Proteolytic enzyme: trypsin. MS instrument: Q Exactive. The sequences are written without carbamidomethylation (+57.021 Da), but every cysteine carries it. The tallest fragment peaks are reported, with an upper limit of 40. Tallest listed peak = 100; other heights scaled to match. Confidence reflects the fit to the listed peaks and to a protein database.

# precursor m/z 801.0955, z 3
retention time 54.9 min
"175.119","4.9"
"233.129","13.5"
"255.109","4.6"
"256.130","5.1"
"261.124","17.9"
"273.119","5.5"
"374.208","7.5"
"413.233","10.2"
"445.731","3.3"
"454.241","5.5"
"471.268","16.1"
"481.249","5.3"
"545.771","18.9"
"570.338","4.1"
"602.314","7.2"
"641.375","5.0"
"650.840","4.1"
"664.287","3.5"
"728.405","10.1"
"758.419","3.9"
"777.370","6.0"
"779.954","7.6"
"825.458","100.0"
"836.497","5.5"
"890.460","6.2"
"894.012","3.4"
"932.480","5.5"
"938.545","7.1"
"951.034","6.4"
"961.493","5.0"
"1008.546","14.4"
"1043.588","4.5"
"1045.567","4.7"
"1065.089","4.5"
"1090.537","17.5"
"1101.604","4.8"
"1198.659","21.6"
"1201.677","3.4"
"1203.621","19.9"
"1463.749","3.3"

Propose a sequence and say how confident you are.
CPPATHILAELPYLPSAVPQAR (99%)

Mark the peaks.
175.119 y1+ +R
471.268 y4+ +PQA
570.338 y5+ +V
641.375 y6+ +A
728.405 y7+ +S
825.458 y8+ +P
413.233 y8++
938.545 y9+ +L
1101.604 y10+ +Y
1198.659 y11+ +P
664.287 b6+
777.370 b7+ +I
890.460 b8+ +L
445.731 b8++
961.493 b9+ +A
481.249 b9++
1090.537 b10+ +E
545.771 b10++
1203.621 b11+ +L
602.314 b11++
650.840 b12++ +P
454.241 y4-NH3+
233.129 internal-PY-CO
256.130 internal-PSA
261.124 internal-PY
374.208 internal-LPY

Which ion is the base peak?
Ion: y8+. m/z: 825.458. Corresponds to the last 8 residues (PSAVPQAR), charge 1+.